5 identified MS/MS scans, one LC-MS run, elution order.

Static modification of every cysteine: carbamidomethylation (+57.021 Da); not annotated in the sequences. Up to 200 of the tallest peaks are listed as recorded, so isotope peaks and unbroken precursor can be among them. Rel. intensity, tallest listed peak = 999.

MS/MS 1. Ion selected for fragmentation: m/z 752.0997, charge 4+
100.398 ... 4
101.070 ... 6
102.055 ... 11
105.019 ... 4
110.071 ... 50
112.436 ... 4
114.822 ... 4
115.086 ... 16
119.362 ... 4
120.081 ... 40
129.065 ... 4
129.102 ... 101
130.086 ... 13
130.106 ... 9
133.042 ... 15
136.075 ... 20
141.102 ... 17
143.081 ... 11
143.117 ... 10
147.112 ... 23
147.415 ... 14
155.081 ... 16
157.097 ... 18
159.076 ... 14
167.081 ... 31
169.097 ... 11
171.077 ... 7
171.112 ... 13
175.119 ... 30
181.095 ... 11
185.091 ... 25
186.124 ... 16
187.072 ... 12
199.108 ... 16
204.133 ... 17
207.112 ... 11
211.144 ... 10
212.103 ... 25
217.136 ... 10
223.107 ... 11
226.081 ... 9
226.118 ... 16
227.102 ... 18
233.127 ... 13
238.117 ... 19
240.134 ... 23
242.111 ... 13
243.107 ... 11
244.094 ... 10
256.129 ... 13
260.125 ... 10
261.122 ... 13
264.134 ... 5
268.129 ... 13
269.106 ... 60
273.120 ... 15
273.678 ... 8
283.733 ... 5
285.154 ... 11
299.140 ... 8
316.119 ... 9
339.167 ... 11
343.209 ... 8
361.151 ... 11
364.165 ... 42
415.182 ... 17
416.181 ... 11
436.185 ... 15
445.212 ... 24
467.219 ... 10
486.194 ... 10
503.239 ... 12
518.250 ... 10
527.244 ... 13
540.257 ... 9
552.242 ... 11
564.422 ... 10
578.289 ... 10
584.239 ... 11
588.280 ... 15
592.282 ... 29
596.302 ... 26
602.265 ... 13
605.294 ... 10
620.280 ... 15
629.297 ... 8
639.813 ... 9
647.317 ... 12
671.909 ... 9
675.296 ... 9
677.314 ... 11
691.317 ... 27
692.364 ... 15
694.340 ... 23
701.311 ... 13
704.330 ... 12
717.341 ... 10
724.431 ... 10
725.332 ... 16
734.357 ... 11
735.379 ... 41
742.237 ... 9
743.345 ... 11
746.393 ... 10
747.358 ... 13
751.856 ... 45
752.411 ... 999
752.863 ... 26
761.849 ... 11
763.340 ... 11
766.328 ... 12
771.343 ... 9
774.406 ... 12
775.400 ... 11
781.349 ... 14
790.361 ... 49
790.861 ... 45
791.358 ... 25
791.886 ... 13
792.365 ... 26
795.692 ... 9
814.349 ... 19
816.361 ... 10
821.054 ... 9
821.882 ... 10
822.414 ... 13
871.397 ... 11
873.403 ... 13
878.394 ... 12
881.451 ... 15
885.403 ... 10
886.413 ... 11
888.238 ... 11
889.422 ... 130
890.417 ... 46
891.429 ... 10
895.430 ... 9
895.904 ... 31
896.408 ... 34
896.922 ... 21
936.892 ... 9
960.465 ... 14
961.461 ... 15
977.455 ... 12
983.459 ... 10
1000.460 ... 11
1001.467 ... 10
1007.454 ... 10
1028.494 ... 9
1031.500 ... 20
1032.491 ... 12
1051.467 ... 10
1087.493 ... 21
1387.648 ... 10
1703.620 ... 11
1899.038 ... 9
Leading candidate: MHSTQDKSLHLEGDPNPSAAPTSTCAPR
Posterior probability: 0.90
Close rivals: -
Observed mass: 3004.370 Da; Order not fixed by the main ion series: M1-H2, S3-L11, G13-D14, P15-N16, P17-S18, S23-T24, A26-P27
Peak identities: 175.119 = y1; 343.209 = y3; 503.239 = y4; 691.317 = y6; 792.365 = y7; 889.422 = y8; 445.212 = y8 2+; 960.465 = y9; 1031.500 = y10; 269.106 = b2; 639.813 = b11 2+; 704.330 = b12 2+; 790.361 = b14 2+; 527.244 = b14 3+; 895.904 = b16 2+; 781.349 = b14-H2O 2+; 238.117 = PSA-H2O internal; 240.134 = AAP internal; 256.129 = PSA internal; 415.182 = LEGD internal; 101.070 = immonium Q; 102.055 = immonium E; 110.071 = immonium H; 133.042 = immonium C(cam); 790.861 = b14 2+ isotope; 791.358 = b14 2+ 2nd isotope; 896.408 = b16 2+ isotope; 961.461 = y9 isotope

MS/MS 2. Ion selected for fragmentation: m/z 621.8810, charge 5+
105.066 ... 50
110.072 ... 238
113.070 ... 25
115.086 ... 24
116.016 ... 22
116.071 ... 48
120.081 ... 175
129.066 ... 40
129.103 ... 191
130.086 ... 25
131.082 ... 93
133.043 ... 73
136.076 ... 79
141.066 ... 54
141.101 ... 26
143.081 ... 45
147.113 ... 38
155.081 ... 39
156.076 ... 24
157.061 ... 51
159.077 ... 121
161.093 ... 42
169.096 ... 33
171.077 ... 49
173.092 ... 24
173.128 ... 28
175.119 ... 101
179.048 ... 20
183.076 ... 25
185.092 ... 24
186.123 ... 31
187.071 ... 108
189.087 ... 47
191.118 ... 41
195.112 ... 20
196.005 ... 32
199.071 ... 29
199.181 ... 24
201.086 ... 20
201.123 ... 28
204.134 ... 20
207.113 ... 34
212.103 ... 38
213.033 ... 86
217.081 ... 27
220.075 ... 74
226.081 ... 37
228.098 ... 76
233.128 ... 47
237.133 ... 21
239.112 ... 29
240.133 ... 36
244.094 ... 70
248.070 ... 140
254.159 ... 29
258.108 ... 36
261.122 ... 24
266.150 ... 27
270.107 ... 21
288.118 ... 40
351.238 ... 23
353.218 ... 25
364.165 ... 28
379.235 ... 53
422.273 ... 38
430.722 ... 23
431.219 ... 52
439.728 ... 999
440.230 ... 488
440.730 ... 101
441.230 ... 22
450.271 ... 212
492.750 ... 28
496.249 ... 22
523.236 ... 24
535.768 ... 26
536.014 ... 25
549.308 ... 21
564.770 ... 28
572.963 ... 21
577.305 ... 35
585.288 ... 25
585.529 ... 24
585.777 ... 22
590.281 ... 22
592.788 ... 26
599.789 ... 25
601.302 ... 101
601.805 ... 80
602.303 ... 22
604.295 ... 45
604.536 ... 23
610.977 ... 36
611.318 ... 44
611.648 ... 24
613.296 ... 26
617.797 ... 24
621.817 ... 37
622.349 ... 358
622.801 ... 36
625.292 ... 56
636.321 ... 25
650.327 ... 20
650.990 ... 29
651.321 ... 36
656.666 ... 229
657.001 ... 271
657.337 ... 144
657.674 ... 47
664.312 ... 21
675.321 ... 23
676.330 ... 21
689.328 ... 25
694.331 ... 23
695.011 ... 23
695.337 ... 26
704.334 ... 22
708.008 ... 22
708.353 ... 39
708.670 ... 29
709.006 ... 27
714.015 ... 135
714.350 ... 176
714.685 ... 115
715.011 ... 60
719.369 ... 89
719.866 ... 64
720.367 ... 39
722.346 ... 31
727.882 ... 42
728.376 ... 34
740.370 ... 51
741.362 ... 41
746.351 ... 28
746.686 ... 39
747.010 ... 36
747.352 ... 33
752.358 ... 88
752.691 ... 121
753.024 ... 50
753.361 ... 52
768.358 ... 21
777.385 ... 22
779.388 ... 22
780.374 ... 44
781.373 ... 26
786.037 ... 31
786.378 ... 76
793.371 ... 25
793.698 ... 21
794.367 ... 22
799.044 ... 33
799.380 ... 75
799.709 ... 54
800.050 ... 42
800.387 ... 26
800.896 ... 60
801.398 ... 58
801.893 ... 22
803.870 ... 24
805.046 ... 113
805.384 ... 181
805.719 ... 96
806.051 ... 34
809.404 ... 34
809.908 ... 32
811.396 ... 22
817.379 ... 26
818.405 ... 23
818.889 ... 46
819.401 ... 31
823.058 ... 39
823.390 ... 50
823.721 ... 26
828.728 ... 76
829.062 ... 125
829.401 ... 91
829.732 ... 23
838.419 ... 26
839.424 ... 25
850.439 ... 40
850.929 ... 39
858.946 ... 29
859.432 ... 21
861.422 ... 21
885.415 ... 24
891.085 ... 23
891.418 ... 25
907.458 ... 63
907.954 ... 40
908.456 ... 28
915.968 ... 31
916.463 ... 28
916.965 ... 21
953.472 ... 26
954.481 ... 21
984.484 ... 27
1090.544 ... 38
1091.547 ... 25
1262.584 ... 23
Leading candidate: SCSTGEAGTDGDHNVYPRPPEPREFSSR
Posterior probability: 0.99
Close rivals: -
Observed mass: 3104.369 Da; Order not fixed by the main ion series: S1-C2, S3-E6, P17-R18, P19-E21, P22-R23, F25-S27
Peak identities: 175.119 = y1; 496.249 = y4; 625.292 = y5; 439.728 = y7 2+; 601.302 = y10 2+; 727.882 = y12 2+; 809.404 = y13 2+; 858.946 = y14 2+; 572.963 = y14 3+; 915.968 = y15 2+; 610.977 = y15 3+; 984.484 = y16 2+; 656.666 = y16 3+; 695.011 = y17 3+; 714.015 = y18 3+; 752.358 = y19 3+; 786.037 = y20 3+; 805.046 = y21 3+; 828.728 = y22 3+; 248.070 = b2; 861.422 = y7-NH3; 430.722 = y7-H2O 2+; 431.219 = y7-NH3 2+; 592.788 = y10-NH3 2+; 719.369 = y12-NH3 2+; 800.896 = y13-NH3 2+; 850.439 = y14-NH3 2+; 907.458 = y15-NH3 2+; 220.075 = a2; 129.066 = AG internal; 131.082 = TG-CO internal; 141.066 = TG-H2O internal; 159.077 = TG internal; 161.093 = ST-CO internal; 171.077 = ST-H2O internal; 173.092 = EA-CO internal; 183.076 = EA-H2O internal; 187.071 = GE internal; 189.087 = ST internal; 195.112 = PP internal; 199.071 = TD-H2O internal; 201.086 = EA internal; 217.081 = TD internal; 233.128 = YP-CO internal; 254.159 = PR internal; 258.108 = GEA internal; 261.122 = YP internal; 270.107 = TGE-H2O internal; 288.118 = TGE internal; 577.305 = PRPPE internal; 704.334 = PREFSS internal; 110.072 = immonium H; 120.081 = immonium F; 133.043 = immonium C(cam); 136.076 = immonium Y; 440.230 = y7 2+ isotope; 440.730 = y7 2+ 2nd isotope; 441.230 = y7 2+ 3rd isotope; 601.805 = y10 2+ isotope; 602.303 = y10 2+ 2nd isotope; 657.001 = y16 3+ isotope; 657.337 = y16 3+ 2nd isotope; 657.674 = y16 3+ 3rd isotope; 714.350 = y18 3+ isotope; 714.685 = y18 3+ 2nd isotope; 719.866 = y12-NH3 2+ isotope; 720.367 = y12-NH3 2+ 2nd isotope; 752.691 = y19 3+ isotope; 753.024 = y19 3+ 2nd isotope; 753.361 = y19 3+ 3rd isotope; 786.378 = y20 3+ isotope; 801.398 = y13-NH3 2+ isotope; 801.893 = y13-NH3 2+ 2nd isotope; 805.384 = y21 3+ isotope; 805.719 = y21 3+ 2nd isotope; 806.051 = y21 3+ 3rd isotope; 809.908 = y13 2+ isotope; 829.062 = y22 3+ isotope; 829.401 = y22 3+ 2nd isotope; 829.732 = y22 3+ 3rd isotope; 907.954 = y15-NH3 2+ isotope; 908.456 = y15-NH3 2+ 2nd isotope; 916.463 = y15 2+ isotope; 916.965 = y15 2+ 2nd isotope

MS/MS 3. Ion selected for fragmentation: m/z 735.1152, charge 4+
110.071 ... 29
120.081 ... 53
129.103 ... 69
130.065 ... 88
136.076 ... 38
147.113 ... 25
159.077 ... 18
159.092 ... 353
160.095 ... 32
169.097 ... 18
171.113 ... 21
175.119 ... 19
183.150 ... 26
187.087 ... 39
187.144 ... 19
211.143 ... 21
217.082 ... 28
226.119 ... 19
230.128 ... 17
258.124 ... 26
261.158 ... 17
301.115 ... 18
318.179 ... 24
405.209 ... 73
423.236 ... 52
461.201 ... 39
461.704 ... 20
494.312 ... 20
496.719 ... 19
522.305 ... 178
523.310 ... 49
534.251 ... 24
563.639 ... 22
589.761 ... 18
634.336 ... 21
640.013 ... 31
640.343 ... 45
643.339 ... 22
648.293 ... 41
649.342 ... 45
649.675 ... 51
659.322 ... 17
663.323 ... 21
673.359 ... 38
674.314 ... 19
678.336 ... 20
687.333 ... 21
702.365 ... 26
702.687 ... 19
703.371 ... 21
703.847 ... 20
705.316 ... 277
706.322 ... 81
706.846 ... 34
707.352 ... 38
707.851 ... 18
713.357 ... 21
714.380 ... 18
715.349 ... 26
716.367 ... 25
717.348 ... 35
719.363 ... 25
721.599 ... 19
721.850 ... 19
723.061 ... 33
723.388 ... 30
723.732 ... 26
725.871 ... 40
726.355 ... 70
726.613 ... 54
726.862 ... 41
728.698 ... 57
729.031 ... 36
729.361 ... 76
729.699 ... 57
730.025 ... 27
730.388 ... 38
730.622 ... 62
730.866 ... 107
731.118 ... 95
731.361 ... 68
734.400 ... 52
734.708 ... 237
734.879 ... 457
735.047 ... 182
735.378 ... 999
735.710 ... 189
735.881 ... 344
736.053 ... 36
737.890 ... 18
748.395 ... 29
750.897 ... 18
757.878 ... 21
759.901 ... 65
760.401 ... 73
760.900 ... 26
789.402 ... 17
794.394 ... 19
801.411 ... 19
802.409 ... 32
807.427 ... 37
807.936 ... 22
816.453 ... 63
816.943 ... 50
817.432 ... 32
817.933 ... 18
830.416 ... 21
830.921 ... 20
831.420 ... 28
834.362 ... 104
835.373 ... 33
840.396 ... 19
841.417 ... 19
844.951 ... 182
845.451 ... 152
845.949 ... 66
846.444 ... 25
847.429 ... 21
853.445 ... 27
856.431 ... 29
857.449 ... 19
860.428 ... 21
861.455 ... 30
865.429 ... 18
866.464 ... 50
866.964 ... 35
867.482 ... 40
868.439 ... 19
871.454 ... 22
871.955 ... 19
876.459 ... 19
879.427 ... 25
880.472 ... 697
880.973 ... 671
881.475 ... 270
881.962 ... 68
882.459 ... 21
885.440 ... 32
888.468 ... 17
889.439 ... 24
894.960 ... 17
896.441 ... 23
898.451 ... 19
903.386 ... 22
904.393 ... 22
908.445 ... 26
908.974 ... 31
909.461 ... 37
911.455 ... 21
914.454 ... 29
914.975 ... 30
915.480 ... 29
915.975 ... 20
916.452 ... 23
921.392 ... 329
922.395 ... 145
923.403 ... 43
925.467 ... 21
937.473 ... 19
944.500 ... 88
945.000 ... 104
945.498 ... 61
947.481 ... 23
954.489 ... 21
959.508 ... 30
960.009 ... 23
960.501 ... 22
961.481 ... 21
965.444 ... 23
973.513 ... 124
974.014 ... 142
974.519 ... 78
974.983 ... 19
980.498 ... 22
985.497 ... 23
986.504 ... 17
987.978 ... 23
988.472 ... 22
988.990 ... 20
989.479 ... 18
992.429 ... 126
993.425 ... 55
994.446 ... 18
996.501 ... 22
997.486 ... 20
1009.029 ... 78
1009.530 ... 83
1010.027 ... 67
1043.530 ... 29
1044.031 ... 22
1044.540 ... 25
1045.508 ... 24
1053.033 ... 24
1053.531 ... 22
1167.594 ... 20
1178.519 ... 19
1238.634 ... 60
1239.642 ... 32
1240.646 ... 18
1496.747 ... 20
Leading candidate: TLAHVPEIIERDGSIGAWASEGNESGNK
Posterior probability: 0.99
Close rivals: -
Observed mass: 2936.432 Da; Order not fixed by the main ion series: T1-L2, A3-H4, P6-E7, I8-S14
Peak identities: 147.113 = y1; 261.158 = y2; 318.179 = y3; 405.209 = y4; 534.251 = y5; 648.293 = y6; 705.316 = y7; 834.362 = y8; 921.392 = y9; 461.201 = y9 2+; 992.429 = y10; 496.719 = y10 2+; 1178.519 = y11; 589.761 = y11 2+; 908.445 = y26 3+; 423.236 = b4; 522.305 = b5; 748.395 = b7; 759.901 = b14 2+; 816.453 = b15 2+; 844.951 = b16 2+; 563.639 = b16 3+; 880.472 = b17 2+; 973.513 = b18 2+; 649.342 = b18 3+; 1009.029 = b19 2+; 129.103 = y1-H2O; 903.386 = y9-H2O; 730.388 = b7-H2O; 750.897 = b14-H2O 2+; 807.427 = b15-H2O 2+; 871.454 = b17-H2O 2+; 1043.530 = b20-H2O 2+; 187.144 = a2; 494.312 = a5; 730.622 = precursor-H2O 4+; 730.866 = precursor-NH3 4+; 159.077 = AS internal; 171.113 = IG internal; 217.082 = SE internal; 230.128 = AW-CO internal; 258.124 = AW internal; 301.115 = EGN internal; 110.071 = immonium H; 159.092 = immonium W; 160.095 = immonium W isotope; 461.704 = y9 2+ isotope; 523.310 = b5 isotope; 649.675 = b18 3+ isotope; 706.322 = y7 isotope; 731.118 = precursor-NH3 4+ isotope; 760.401 = b14 2+ isotope; 760.900 = b14 2+ 2nd isotope; 807.936 = b15-H2O 2+ isotope; 845.451 = b16 2+ isotope; 845.949 = b16 2+ 2nd isotope; 846.444 = b16 2+ 3rd isotope; 871.955 = b17-H2O 2+ isotope; 880.973 = b17 2+ isotope; 881.475 = b17 2+ 2nd isotope; 904.393 = y9-H2O isotope; 922.395 = y9 isotope; 923.403 = y9 2nd isotope; 974.014 = b18 2+ isotope; 974.519 = b18 2+ 2nd isotope; 993.425 = y10 isotope; 1009.530 = b19 2+ isotope; 1010.027 = b19 2+ 2nd isotope; 1044.031 = b20-H2O 2+ isotope; 1044.540 = b20-H2O 2+ 2nd isotope

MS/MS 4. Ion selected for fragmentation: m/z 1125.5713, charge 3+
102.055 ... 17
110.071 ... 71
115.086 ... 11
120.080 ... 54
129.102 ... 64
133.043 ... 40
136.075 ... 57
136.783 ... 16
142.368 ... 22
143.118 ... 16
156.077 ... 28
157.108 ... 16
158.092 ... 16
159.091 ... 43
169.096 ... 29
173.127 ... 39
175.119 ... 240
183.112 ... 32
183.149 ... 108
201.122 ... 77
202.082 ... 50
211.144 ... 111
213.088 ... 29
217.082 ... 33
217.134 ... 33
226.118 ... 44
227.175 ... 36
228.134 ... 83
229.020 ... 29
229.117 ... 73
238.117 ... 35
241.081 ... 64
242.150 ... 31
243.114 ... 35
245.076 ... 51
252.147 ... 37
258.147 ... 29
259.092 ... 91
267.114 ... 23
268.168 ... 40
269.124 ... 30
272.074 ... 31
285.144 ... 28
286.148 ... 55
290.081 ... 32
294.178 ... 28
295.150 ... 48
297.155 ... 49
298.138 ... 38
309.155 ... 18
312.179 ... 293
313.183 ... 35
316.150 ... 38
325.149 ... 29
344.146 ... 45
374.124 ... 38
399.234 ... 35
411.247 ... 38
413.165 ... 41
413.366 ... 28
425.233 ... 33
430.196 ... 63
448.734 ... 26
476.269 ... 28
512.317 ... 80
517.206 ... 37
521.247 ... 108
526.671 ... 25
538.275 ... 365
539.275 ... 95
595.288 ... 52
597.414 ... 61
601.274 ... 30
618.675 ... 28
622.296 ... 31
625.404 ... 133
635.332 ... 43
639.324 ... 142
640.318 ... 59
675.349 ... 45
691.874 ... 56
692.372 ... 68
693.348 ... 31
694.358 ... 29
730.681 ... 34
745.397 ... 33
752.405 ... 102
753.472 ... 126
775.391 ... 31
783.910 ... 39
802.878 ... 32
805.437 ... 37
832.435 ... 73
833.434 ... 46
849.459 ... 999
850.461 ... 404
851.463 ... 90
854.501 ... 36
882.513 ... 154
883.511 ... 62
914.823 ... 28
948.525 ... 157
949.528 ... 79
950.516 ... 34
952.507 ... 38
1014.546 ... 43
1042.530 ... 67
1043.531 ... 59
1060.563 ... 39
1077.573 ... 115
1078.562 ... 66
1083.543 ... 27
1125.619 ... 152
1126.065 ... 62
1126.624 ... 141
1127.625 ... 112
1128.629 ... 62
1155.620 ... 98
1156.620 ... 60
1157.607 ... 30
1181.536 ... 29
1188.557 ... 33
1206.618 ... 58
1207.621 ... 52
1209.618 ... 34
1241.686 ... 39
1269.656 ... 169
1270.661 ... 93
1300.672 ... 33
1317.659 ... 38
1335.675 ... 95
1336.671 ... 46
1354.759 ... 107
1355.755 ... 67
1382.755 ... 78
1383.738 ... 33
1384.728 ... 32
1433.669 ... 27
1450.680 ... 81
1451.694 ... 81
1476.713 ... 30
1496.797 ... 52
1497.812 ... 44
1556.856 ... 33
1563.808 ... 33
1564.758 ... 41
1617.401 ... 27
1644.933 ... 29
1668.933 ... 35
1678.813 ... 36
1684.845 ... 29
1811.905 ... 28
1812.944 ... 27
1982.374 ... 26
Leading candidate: ERLLLQECLNLNSLDLDEEEVPLTPEHR
Posterior probability: 0.98
Close rivals: -
Observed mass: 3373.692 Da; Order not fixed by the main ion series: E1-R2, S13-L14, P25-E26
Peak identities: 175.119 = y1; 312.179 = y2; 538.275 = y4; 639.324 = y5; 752.405 = y6; 849.459 = y7; 425.233 = y7 2+; 948.525 = y8; 1077.573 = y9; 1206.618 = y10; 1335.675 = y11; 1450.680 = y12; 1678.813 = y14; 286.148 = b2; 399.234 = b3; 512.317 = b4; 625.404 = b5; 753.472 = b6; 882.513 = b7; 1042.530 = b8; 1155.620 = b9; 1269.656 = b10; 635.332 = b10 2+; 1382.755 = b11; 691.874 = b11 2+; 1496.797 = b12; 1811.905 = b15; 157.108 = y1-H2O; 158.092 = y1-NH3; 295.150 = y2-NH3; 521.247 = y4-NH3; 622.296 = y5-NH3; 832.435 = y7-NH3; 1060.563 = y9-NH3; 595.288 = y10-NH3 2+; 1317.659 = y11-H2O; 1433.669 = y12-NH3; 269.124 = b2-NH3; 783.910 = b13-NH3 2+; 102.055 = a1; 1014.546 = a8; 1127.625 = a9; 1354.759 = a11; 173.127 = SL-CO internal; 183.112 = SL-H2O internal; 183.149 = PL-CO internal; 201.122 = SL internal; 202.082 = NS internal; 211.144 = PL internal; 217.082 = DE-CO internal; 227.175 = LL internal; 228.134 = LN internal; 229.117 = LD internal; 241.081 = EE-H2O internal; 242.150 = LQ internal; 245.076 = DE internal; 259.092 = EE internal; 290.081 = EC internal; 298.138 = SLD-H2O internal; 316.150 = SLD internal; 344.146 = DLD internal; 430.196 = NSLD internal; 517.206 = ECLN internal; 675.349 = PLTPEH internal; 110.071 = immonium H; 133.043 = immonium C(cam); 313.183 = y2 isotope; 539.275 = y4 isotope; 692.372 = b11 2+ isotope; 833.434 = y7-NH3 isotope; 850.461 = y7 isotope; 851.463 = y7 2nd isotope; 883.511 = b7 isotope; 949.528 = y8 isotope; 1043.531 = b8 isotope; 1128.629 = a9 isotope; 1156.620 = b9 isotope; 1207.621 = y10 isotope; 1270.661 = b10 isotope; 1336.671 = y11 isotope; 1355.755 = a11 isotope; 1451.694 = y12 isotope; 1497.812 = b12 isotope

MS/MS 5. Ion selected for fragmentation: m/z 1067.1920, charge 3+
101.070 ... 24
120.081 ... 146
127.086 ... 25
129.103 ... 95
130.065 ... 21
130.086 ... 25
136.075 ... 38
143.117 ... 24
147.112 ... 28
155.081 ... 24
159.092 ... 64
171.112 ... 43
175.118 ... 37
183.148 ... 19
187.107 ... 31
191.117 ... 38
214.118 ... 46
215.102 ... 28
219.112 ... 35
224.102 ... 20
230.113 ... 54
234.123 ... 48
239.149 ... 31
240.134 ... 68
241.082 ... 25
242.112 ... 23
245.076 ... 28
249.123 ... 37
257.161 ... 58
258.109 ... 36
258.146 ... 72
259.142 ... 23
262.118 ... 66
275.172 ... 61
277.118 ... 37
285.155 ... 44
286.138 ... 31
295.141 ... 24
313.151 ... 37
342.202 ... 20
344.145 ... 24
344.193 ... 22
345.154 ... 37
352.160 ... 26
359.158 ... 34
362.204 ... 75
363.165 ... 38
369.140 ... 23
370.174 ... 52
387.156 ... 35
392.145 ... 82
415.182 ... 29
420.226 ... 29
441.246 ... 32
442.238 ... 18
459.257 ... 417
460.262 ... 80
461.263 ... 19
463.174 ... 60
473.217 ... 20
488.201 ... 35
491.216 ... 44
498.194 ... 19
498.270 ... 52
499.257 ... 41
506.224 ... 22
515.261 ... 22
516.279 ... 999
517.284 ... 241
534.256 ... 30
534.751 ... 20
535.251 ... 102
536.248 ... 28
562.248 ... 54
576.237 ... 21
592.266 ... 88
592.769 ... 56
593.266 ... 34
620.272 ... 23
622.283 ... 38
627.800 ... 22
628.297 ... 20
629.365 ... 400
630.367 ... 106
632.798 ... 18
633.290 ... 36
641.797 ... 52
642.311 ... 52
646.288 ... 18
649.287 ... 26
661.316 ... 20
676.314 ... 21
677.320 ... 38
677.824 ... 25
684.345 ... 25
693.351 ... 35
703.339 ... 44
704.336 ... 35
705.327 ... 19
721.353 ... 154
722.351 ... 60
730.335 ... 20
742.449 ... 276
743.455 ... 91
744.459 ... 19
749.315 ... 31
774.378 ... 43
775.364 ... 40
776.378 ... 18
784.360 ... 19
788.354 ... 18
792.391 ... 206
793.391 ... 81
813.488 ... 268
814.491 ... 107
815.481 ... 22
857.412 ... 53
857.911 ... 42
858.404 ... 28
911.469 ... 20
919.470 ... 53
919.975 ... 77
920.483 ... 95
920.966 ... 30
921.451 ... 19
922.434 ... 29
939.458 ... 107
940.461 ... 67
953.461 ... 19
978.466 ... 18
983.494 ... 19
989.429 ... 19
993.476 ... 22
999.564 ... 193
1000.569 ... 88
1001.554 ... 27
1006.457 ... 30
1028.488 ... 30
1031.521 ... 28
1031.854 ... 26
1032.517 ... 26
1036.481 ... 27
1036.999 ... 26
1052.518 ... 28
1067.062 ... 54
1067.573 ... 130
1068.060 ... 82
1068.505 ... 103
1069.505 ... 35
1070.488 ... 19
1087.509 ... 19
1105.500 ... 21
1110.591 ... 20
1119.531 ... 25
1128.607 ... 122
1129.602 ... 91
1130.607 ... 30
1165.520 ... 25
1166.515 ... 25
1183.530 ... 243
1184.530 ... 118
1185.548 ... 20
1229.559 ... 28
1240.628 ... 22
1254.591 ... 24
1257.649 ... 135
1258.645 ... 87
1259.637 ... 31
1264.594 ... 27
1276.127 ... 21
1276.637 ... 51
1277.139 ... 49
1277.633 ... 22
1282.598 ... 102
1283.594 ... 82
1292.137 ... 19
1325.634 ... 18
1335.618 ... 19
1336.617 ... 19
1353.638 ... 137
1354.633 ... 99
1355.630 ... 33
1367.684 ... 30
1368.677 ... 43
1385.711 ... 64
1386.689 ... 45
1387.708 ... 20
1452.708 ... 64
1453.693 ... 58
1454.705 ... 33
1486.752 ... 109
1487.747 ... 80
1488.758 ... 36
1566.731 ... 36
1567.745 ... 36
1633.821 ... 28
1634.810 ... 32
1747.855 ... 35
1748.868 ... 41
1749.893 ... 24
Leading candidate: KQYDSVAFEDVAVNFTQEEWALLGPSQK
Posterior probability: 0.99
Close rivals: -
Observed mass: 3198.554 Da; Order not fixed by the main ion series: K1-Q2
Peak identities: 147.112 = y1; 275.172 = y2; 362.204 = y3; 459.257 = y4; 516.279 = y5; 629.365 = y6; 742.449 = y7; 813.488 = y8; 999.564 = y9; 1128.607 = y10; 1257.649 = y11; 1385.711 = y12; 693.351 = y12 2+; 1486.752 = y13; 1633.821 = y14; 1747.855 = y15; 257.161 = b2; 420.226 = b3; 535.251 = b4; 622.283 = b5; 721.353 = b6; 792.391 = b7; 939.458 = b8; 534.751 = b9 2+; 1183.530 = b10; 592.266 = b10 2+; 1282.598 = b11; 641.797 = b11 2+; 1353.638 = b12; 677.320 = b12 2+; 1452.708 = b13; 1566.731 = b14; 857.412 = b15 2+; 1036.481 = b18 2+; 1229.559 = b21 2+; 129.103 = y1-H2O; 130.086 = y1-NH3; 258.146 = y2-NH3; 344.193 = y3-H2O; 441.246 = y4-H2O; 498.270 = y5-H2O; 499.257 = y5-NH3; 1110.591 = y10-H2O; 1240.628 = y11-NH3; 1367.684 = y12-H2O; 1368.677 = y12-NH3; 684.345 = y12-H2O 2+; 239.149 = b2-H2O; 240.134 = b2-NH3; 120.081 = b2-H2O 2+; 703.339 = b6-H2O; 774.378 = b7-H2O; 775.364 = b7-NH3; 921.451 = b8-H2O; 922.434 = b8-NH3; 1165.520 = b10-H2O; 1166.515 = b10-NH3; 1264.594 = b11-H2O; 632.798 = b11-H2O 2+; 633.290 = b11-NH3 2+; 1335.618 = b12-H2O; 1336.617 = b12-NH3; 1185.548 = b20-NH3 2+; 911.469 = a8; 1325.634 = a12; 127.086 = GP-CO internal; 143.117 = VA-CO internal; 155.081 = GP internal; 171.112 = VA internal; 187.107 = SV internal; 191.117 = AF-CO internal; 214.118 = VN internal; 215.102 = DV internal; 219.112 = AF internal; 224.102 = GPS-H2O internal; 230.113 = TQ internal; 234.123 = NF-CO internal; 242.112 = GPS internal; 245.076 = ED internal; 249.123 = FT internal; 258.109 = QE internal; 262.118 = NF internal; 277.118 = FE internal; 285.155 = AVN internal; 286.138 = DVA internal; 295.141 = PSQ-H2O internal; 313.151 = PSQ internal; 344.145 = EDV internal; 345.154 = NFT-H2O internal; 359.158 = TQE internal; 363.165 = NFT internal; 370.174 = GPSQ internal; 392.145 = FED internal; 415.182 = EDVA internal; 488.201 = TQEE internal; 491.216 = FEDV internal; 506.224 = FTQE internal; 101.070 = immonium Q; 136.075 = immonium Y; 159.092 = immonium W; 460.262 = y4 isotope; 461.263 = y4 2nd isotope; 517.284 = y5 isotope; 592.769 = b10 2+ isotope; 593.266 = b10 2+ 2nd isotope; 630.367 = y6 isotope; 677.824 = b12 2+ isotope; 704.336 = b6-H2O isotope; 722.351 = b6 isotope; 743.455 = y7 isotope; 744.459 = y7 2nd isotope; 793.391 = b7 isotope; 814.491 = y8 isotope; 857.911 = b15 2+ isotope; 940.461 = b8 isotope; 1000.569 = y9 isotope; 1129.602 = y10 isotope; 1130.607 = y10 2nd isotope; 1184.530 = b10 isotope; 1258.645 = y11 isotope; 1283.594 = b11 isotope; 1354.633 = b12 isotope; 1355.630 = b12 2nd isotope; 1487.747 = y13 isotope; 1488.758 = y13 2nd isotope; 1567.745 = b14 isotope; 1748.868 = y15 isotope

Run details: Experimental condition: run type: standard. Method used for fragmentation: HCD. The sample consists of synthetic peptides.